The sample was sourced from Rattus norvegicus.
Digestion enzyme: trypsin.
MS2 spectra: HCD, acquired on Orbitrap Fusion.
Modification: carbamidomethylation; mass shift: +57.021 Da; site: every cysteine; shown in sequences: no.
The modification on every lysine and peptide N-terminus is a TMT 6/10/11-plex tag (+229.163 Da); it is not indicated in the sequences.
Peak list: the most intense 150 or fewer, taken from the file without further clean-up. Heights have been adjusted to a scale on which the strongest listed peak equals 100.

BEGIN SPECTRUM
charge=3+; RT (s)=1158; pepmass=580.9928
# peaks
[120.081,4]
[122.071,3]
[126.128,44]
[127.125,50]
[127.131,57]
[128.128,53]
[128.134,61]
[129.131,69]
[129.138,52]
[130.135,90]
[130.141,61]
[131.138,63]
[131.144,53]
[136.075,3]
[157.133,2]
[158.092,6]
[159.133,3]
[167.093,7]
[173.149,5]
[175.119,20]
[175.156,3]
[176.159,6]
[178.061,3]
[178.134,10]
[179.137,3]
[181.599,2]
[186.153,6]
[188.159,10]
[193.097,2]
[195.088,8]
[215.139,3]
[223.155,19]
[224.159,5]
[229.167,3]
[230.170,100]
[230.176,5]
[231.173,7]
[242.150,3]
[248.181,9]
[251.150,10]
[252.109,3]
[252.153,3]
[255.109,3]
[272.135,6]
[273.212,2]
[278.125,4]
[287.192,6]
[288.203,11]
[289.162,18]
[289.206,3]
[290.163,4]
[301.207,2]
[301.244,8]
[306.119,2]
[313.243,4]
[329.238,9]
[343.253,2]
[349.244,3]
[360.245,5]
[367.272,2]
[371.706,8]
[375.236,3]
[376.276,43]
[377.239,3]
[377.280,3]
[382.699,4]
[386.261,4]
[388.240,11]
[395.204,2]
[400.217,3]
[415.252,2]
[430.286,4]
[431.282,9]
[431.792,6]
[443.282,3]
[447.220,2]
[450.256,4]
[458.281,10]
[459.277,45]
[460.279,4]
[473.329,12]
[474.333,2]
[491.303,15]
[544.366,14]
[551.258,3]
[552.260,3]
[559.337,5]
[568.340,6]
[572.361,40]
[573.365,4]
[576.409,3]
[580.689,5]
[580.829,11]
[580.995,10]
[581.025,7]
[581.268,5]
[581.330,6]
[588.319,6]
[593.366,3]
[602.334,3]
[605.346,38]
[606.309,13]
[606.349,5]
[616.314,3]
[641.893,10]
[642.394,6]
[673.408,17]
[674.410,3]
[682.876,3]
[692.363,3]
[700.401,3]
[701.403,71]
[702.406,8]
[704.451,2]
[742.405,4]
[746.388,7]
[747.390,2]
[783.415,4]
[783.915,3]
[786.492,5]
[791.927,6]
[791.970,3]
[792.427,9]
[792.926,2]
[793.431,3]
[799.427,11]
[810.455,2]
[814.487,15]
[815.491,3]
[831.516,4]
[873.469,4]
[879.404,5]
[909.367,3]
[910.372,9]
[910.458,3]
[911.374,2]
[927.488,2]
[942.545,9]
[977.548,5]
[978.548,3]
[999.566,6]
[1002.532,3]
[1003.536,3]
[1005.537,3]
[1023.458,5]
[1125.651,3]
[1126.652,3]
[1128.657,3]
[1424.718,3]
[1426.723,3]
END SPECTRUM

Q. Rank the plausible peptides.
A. GTAIELQGHNDK [0.99]

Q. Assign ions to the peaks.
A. whole tag (230.170), reporter ion (130.135), b5 (701.403), reporter ion (129.131), reporter ion (131.138), reporter ion (128.134), reporter ion (130.141), reporter ion (127.131), reporter ion (128.128), reporter ion (131.144), reporter ion (129.138), reporter ion (127.125), b3 (459.277), reporter ion (126.128), y1 (376.276), b4 (572.361), y3 (605.346), a5 (673.408), y2 (491.303), b6 (814.487), a4 (544.366), y5 (799.427), b2 (388.240), precursor^3 (580.995), a3 (431.282), b7 (942.545), b5+i (702.406), y4^2 (371.706), whole tag+i (231.173), b8 (999.566), precursor^3+i (581.330), y3-NH3 (588.319), b1 (287.192), y3+i (606.349), a6 (786.492), a2 (360.245), y4 (742.405), b3+i (460.279), b4+i (573.365), y6-NH3 (910.458), y1+i (377.280), y5^2 (400.217), a5+i (674.410), b6+i (815.491), y6 (927.488)

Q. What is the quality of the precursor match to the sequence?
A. The theoretical value, m/z 580.9930, yields a relative error of -0.4 ppm.

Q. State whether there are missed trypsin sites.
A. No missed sites.